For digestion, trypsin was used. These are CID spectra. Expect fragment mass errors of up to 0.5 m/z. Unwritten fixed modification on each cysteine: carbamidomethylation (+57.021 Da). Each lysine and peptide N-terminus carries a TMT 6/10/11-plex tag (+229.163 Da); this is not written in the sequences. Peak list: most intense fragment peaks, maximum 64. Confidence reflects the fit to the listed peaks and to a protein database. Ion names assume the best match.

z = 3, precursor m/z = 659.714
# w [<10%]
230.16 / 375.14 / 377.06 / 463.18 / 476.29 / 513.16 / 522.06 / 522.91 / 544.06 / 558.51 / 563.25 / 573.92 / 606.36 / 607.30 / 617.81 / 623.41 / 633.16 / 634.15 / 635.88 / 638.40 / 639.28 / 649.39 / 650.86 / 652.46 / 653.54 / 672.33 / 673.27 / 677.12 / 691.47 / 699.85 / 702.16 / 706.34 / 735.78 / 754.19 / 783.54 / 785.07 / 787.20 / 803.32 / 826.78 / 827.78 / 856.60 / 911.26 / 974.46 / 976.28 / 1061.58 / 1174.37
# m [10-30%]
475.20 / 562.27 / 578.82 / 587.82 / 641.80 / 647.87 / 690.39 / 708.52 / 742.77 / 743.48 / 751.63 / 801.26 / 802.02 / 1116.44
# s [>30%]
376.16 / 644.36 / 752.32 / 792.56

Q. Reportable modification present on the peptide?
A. No reportable modification.

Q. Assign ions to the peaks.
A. y1 +K (376.16) | y2 +V (475.20) | y3 +S (562.27) | y4 +Q (690.39) | y5 +L (803.32) | b7 (974.46) | b8 +S (1061.58) | b9^2+ +I (587.82) | b10^2+ +L (644.36) | b11^2+ +Q (708.52) | b12^2+ +S (752.32) | b13^2+ +V (801.26) | y4-18 (672.33) | y4-17 (673.27) | b9-18^2+ (578.82) | b12-18^2+ (742.77) | b13-18^2+ (792.56) | y1 M+1 (377.06) | y2 M+1 (476.29) | y3 M+1 (563.25) | y4 M+1 (691.47)

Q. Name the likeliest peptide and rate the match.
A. IDTEQGTSILQSVK, firm